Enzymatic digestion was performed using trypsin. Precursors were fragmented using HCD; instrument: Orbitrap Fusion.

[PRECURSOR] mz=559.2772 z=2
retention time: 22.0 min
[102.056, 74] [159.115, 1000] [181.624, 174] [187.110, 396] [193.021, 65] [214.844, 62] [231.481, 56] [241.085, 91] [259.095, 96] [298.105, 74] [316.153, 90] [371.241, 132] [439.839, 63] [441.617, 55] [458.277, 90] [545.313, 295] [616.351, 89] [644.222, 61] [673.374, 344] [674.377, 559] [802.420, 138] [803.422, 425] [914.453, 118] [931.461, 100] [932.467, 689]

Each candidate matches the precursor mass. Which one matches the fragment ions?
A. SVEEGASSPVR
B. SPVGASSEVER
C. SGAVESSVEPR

A = SVEEGASSPVR.

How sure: 99%
Interpreted peaks: 371.241 = y3 +PVR, 458.277 = y4 +S, 545.313 = y5 +S, 616.351 = y6 +A, 673.374 = y7 +G, 802.420 = y8 +E, 931.461 = y9 +E, 187.110 = b2 +SV, 316.153 = b3 +E, 159.115 = a2, 241.085 = internal-EE-H2O, 259.095 = internal-EE, 102.056 = Imm-E